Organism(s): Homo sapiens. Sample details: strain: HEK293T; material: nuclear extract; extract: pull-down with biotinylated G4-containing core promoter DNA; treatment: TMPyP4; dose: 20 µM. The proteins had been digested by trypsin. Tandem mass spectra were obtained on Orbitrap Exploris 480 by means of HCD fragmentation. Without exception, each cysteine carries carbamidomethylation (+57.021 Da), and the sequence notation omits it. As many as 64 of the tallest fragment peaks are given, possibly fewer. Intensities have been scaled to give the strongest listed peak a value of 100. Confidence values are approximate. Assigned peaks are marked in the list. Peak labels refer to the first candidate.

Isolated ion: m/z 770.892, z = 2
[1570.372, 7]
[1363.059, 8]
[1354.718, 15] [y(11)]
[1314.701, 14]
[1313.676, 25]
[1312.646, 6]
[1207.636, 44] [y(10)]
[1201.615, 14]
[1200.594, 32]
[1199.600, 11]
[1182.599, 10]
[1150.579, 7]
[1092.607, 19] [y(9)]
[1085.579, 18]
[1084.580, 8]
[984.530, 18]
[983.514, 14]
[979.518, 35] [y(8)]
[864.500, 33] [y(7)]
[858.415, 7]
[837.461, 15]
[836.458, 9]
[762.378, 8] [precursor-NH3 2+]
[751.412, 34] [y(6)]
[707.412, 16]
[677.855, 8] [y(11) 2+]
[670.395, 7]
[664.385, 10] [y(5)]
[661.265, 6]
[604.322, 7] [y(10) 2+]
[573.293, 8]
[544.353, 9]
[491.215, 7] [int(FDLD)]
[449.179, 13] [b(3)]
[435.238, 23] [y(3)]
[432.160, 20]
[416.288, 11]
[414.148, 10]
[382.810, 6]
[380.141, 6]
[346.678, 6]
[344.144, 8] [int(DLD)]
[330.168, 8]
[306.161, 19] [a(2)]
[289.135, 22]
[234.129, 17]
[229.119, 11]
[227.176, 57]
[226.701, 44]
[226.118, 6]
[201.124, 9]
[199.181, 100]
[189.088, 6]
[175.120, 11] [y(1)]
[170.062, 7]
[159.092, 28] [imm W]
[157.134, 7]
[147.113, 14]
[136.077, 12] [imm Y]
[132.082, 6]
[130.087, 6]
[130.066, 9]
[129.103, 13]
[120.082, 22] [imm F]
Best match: WFDLDLSTKPYR, probability 0.99
Chemical formula: C73H105N17O20 | Bonds covered: 9 of 11 | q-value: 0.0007 | From protein: Ribosome biogenesis protein BOP1 (BOP1, Q14137) | Location: 646-657 | Organism: Homo sapiens | Neutral mass: 1539.769 Da | Cleavage: one end was not made by the enzyme | Stretches of unproven order: T8-K9, P10-Y11